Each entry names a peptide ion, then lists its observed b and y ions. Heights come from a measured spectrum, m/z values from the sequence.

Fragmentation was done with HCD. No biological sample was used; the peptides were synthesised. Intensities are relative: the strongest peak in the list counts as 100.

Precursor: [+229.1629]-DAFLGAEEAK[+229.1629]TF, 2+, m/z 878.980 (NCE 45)
```text
[345.197, 100] = b1
[416.234, 69] = b2
[563.303, 41] = b3
[624.392, 5] = y3
[676.387, 12] = b4
[695.429, 5] = y4
[733.408, 15] = b5
[804.445, 7] = b6
[824.472, 2] = y5
[933.488, 6] = b7
[1062.531, 4] = b8
[1081.573, 2] = y8
[1133.568, 2] = b9
```

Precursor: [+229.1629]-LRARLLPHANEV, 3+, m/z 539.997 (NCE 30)
```text
[118.086, 14] = y1
[247.129, 10] = y2
[250.181, 5] = b2^2+
[361.172, 10] = y3
[476.835, 29] = b6^2+
[593.890, 100] = b8^2+
[629.409, 67] = b9^2+
[666.321, 10] = y6
[686.430, 43] = b10^2+
[750.952, 38] = b11^2+
```

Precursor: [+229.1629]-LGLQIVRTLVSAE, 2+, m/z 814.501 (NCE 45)
```text
[148.060, 17] = y1
[219.098, 10] = y2
[306.130, 2] = y3
[343.254, 35] = b1
[400.276, 42] = b2
[405.198, 1] = y4
[505.340, 13] = b7^2+
[513.360, 40] = b3
[555.863, 7] = b8^2+
[612.406, 6] = b9^2+
[641.418, 100] = b4
[661.940, 4] = b10^2+
[705.456, 3] = b11^2+
[754.502, 55] = b5
[775.431, 5] = y7
[853.571, 22] = b6
[874.499, 7] = y8
[987.583, 6] = y9
[1110.720, 3] = b8
[1115.642, 6] = y10
[1228.726, 2] = y11
[1285.747, 12] = y12
```

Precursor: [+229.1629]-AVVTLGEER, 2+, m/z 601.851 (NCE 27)
```text
[175.119, 45] = y1
[301.207, 24] = b1
[304.162, 100] = y2
[400.276, 24] = b2
[490.226, 7] = y4
[499.344, 21] = b3
[600.392, 18] = b4
[603.310, 5] = y5
[704.357, 13] = y6
[713.476, 20] = b5
[770.497, 15] = b6
[803.426, 22] = y7
[899.540, 83] = b7
[902.494, 24] = y8
[1028.583, 32] = b8
```

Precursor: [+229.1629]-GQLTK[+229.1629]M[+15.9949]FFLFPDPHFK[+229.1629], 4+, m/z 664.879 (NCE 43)
```text
[287.192, 4] = b1
[330.705, 76] = y3^2+
[376.276, 42] = y1
[379.232, 26] = y4^2+
[415.250, 8] = b2
[485.271, 1] = y6^2+
[493.824, 15] = b5^2+
[523.344, 100] = y2
[528.334, 4] = b3
[567.341, 8] = b6^2+
[629.382, 3] = b4
[640.875, 8] = b7^2+
[660.403, 13] = y3
[714.410, 9] = b8^2+
[757.456, 14] = y4
[770.952, 5] = b9^2+
[844.486, 1] = b10^2+
```

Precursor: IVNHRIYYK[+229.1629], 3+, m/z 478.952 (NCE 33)
```text
[213.160, 6] = b2
[310.685, 3] = b5^2+
[376.276, 12] = y1
[486.297, 4] = y5^2+
[539.339, 9] = y2
[554.827, 16] = y6^2+
[611.848, 100] = y7^2+
[620.363, 3] = b5
[661.383, 55] = y8^2+
[702.402, 4] = y3
[815.486, 4] = y4
```

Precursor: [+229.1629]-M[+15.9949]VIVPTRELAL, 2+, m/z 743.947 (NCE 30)
```text
[132.102, 3] = y1
[203.139, 11] = y2
[316.223, 3] = y3
[377.206, 52] = b1
[476.274, 31] = b2
[521.818, 18] = b7^2+
[586.339, 13] = b8^2+
[589.358, 33] = b3
[601.367, 5] = y5
[642.881, 20] = b9^2+
[678.400, 34] = b10^2+
[688.427, 100] = b4
[702.414, 3] = y6
[799.467, 71] = y7
[886.527, 3] = b6
[898.536, 29] = y8
[1011.620, 34] = y9
[1110.688, 33] = y10
```

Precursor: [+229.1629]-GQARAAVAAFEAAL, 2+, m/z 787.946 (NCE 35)
```text
[132.102, 5] = y1
[203.139, 7] = y2
[287.192, 1] = b1
[415.250, 1] = b2
[442.269, 4] = b7^2+
[477.788, 9] = b8^2+
[513.306, 23] = b9^2+
[586.841, 25] = b10^2+
[642.388, 1] = b4
[651.362, 100] = b11^2+
[686.880, 50] = b12^2+
[722.399, 18] = b13^2+
[883.531, 2] = b7
[954.568, 3] = b8
[1025.605, 6] = b9
[1172.674, 2] = b10
[1301.716, 5] = b11
[1372.753, 1] = b12
```

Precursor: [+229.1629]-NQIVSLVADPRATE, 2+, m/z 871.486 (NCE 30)
```text
[344.213, 2] = b1
[472.272, 3] = b2
[573.299, 100] = y5
[585.356, 5] = b3
[684.424, 6] = b4
[771.456, 2] = b5
[884.540, 3] = b6
[983.609, 3] = b7
[1054.646, 1] = b8
[1169.673, 27] = b9
```

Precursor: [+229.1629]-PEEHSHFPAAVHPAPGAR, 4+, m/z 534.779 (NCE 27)
```text
[175.119, 4] = y1
[200.619, 3] = y4^2+
[284.664, 44] = y6^2+
[353.193, 14] = y7^2+
[361.687, 7] = b4^2+
[400.230, 37] = y4
[405.203, 6] = b5^2+
[421.210, 2] = b9^3+
[438.246, 1] = y9^2+
[443.239, 10] = y13^3+
[444.889, 1] = b10^3+
[456.266, 5] = b2
[471.267, 7] = y5
[472.249, 11] = y14^3+
[473.733, 19] = b6^2+
[517.936, 7] = y15^3+
[522.291, 49] = y11^2+
[523.598, 51] = b12^3+
[547.267, 32] = b7^2+
[555.949, 4] = b13^3+
[560.950, 5] = y16^3+
[568.320, 100] = y6
[579.628, 16] = b14^3+
[585.308, 8] = b3
[595.825, 16] = y12^2+
[630.986, 2] = b16^3+
[631.312, 5] = b9^2+
[654.666, 5] = b17^3+
[664.355, 7] = y13^2+
[666.830, 35] = b10^2+
[705.379, 5] = y7
[707.871, 6] = y14^2+
[716.365, 79] = b11^2+
[722.367, 7] = b4
[784.894, 18] = b12^2+
[809.399, 7] = b5
[946.458, 2] = b6
[1043.574, 2] = y11
[1093.526, 2] = b7
```

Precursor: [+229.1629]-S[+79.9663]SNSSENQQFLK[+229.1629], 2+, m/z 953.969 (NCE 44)
```text
[376.276, 100] = y1
[397.169, 11] = b1
[489.360, 36] = y2
[598.244, 4] = b3
[636.428, 22] = y3
[764.487, 6] = y4
```

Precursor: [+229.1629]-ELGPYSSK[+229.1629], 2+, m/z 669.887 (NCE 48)
```text
[359.213, 100] = b1
[376.276, 23] = y1
[463.308, 16] = y2
[472.297, 24] = b2
[529.318, 20] = b3
[550.340, 18] = y3
[626.371, 3] = b4
[713.403, 4] = y4
[789.434, 3] = b5
[810.456, 6] = y5
[867.477, 6] = y6
[876.466, 1] = b6
[980.561, 2] = y7
```

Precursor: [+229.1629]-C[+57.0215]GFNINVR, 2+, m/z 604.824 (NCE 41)
```text
[175.119, 63] = y1
[274.187, 9] = y2
[388.230, 8] = y3
[390.201, 18] = b1
[447.222, 28] = b2
[501.314, 6] = y4
[594.291, 34] = b3
[615.357, 5] = y5
[708.334, 100] = b4
[762.426, 3] = y6
[819.447, 18] = y7
[821.418, 17] = b5
[935.461, 20] = b6
```

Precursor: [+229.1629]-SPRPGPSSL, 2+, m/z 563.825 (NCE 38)
```text
[132.102, 13] = y1
[219.134, 38] = y2
[306.166, 4] = y3
[317.202, 90] = b1
[334.208, 3] = b4^2+
[362.719, 21] = b5^2+
[403.219, 37] = y4
[411.245, 8] = b6^2+
[454.761, 21] = b7^2+
[460.240, 11] = y5
[498.277, 51] = b8^2+
[557.293, 100] = y6
[570.356, 27] = b3
[713.394, 3] = y7
[810.447, 54] = y8
[908.515, 1] = b7
```